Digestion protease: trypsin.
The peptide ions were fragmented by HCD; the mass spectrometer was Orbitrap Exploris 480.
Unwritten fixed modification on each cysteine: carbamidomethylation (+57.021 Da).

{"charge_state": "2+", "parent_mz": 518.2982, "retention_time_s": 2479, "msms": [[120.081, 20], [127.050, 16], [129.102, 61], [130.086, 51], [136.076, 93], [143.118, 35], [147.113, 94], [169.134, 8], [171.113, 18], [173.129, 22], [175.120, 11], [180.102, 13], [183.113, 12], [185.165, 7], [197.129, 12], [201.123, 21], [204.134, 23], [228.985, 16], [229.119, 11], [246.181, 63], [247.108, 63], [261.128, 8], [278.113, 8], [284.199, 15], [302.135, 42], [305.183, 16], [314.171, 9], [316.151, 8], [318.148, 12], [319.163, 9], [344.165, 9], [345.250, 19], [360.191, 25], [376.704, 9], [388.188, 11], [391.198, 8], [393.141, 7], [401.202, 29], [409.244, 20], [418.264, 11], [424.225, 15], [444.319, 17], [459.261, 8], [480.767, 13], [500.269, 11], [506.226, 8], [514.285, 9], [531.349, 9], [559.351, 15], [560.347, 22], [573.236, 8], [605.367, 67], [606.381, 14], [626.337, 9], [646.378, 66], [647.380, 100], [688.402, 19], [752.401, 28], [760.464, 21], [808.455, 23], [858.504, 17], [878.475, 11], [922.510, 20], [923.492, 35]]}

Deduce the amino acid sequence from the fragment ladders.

The precursor is at m/z 518.2982, its charge is 2+, and its neutral mass is 1034.582 Da.

y ions read from the C-terminal end; the starting point is water plus a proton (19.018):
y1 147.113: +128.095 = K
y2 246.181: +99.068 = V
y3 409.244: +163.063 = Y
y5 605.367: +196.123 = possibly P + V
y6 752.401: +147.034 = M(+15.99)
y8 922.510: +170.109 = possibly A + V, or G + L/I
Beyond the last y ion, up to the whole peptide (MH+): 113.08 = L/I

b series, reading in from the N-terminus, initial value a proton (1.007):
b2 171.113: +170.106 = possibly A + V, or G + L/I
b3 284.199: +113.086 = L/I

From b 171.113, y 922.510 and the neutral mass: 57.03 = G

Combined: LGLM(ox)(196.123 Da)YVK. These steps give only the mass of each gap. Leu and Ile weigh the same, so both are written L.

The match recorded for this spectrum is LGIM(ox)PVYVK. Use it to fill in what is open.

196.123 Da is PV, whose residues add up to 196.121.
Its calculated mass is 1034.583 Da, and the precursor gives 1034.582.

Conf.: near certain, 99%
Fragment assignments: 147.113 y1 | 246.181 y2 | 409.244 y3 | 605.367 y5 | 752.401 y6 | 376.704 y6++ | 922.510 y8 | 171.113 b2 | 284.199 b3 | 129.102 y1-H2O | 130.086 y1-NH3 | 688.402 y6-CH4SO | 858.504 y8-CH4SO | 143.118 a2 | 318.148 GIM(ox) internal | 344.165 M(ox)PV internal | 360.191 PVY internal | 459.261 PVYV internal | 136.076 immonium Y